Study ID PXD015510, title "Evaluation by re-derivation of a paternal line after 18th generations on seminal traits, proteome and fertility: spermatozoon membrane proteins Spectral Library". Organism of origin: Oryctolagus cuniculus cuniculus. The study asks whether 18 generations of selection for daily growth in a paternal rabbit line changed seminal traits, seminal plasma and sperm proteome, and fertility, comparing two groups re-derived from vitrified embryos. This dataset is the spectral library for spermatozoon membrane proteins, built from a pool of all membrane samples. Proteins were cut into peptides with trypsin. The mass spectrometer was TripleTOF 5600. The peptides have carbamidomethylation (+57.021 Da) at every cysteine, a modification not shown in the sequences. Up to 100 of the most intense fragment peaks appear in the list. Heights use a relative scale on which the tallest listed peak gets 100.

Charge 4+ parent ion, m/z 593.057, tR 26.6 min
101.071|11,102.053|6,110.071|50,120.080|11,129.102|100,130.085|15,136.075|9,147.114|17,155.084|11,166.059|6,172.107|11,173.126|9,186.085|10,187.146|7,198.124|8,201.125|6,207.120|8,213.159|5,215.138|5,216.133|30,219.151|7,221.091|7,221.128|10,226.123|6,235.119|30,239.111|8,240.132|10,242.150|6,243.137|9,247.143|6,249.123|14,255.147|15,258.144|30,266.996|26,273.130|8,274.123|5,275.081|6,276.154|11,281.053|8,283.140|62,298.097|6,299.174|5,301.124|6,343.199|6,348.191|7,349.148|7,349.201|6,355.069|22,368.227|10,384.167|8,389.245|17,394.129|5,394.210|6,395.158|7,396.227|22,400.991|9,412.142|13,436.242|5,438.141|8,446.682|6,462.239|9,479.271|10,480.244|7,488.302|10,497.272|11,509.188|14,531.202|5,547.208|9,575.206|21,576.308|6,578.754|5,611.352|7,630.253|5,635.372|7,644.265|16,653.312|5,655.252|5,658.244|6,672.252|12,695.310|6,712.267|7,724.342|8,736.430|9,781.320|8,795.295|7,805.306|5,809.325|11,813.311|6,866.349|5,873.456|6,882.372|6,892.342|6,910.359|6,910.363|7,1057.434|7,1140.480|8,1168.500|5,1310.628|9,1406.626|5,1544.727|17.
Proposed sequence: LSKPGQLTPHCNYHTFVLEK 99%
Modified residues: only the fixed ones
Formula: C107H165N29O30S
Calculated mass: 2368.1998 Da
Bond coverage: 12 of 19
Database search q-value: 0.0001
Measured neutral mass: 2368.199 Da
Matched peaks:
ion	m/z
y1+	147.114
y2+	276.154
y3+	389.245
y4+	488.302
y5+	635.372
y6+	736.430
y10+	1310.628
y11++	724.342
y12+	1544.727
b2+	201.125
b5++	242.150
b6+	611.352
y1-H2O+	129.102
y1-NH3+	130.085
y2-H2O+	258.144
a2+	173.126
int PGQ	283.140
int GQL	299.174
int QLT	343.199
int TFV	348.191
int PGQL	396.227
int HCN	412.142
int PGQLT	497.272
int HCNY	575.206
int PHCNY	672.252
imm Q	101.071
imm H	110.071
imm F	120.080
imm Y	136.075